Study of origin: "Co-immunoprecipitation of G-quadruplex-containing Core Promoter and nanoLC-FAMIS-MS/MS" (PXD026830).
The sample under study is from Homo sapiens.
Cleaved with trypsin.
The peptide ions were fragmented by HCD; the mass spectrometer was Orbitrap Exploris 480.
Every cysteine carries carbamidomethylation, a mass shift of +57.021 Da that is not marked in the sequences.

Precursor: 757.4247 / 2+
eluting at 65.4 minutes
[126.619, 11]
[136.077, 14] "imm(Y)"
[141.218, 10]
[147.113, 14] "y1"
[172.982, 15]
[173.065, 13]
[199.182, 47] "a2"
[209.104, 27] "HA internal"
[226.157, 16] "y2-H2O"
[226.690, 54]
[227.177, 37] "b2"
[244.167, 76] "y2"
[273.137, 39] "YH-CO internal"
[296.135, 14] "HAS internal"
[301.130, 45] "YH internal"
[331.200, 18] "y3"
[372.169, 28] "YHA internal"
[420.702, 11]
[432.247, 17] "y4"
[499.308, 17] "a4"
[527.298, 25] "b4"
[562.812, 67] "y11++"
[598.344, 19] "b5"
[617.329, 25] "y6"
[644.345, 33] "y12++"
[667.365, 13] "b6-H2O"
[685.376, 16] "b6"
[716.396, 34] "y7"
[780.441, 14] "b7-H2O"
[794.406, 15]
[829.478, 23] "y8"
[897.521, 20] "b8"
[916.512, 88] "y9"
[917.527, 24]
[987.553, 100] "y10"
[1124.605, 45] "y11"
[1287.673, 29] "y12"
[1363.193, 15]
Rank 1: LIYHASLVGQTSPK
Confidence in the match: 99%
Calculated mass: 1512.8300 Da | Error: +3.2 ppm | Explained intensity: 85% | Species: Homo sapiens | Stretches of unproven order: G9-Q10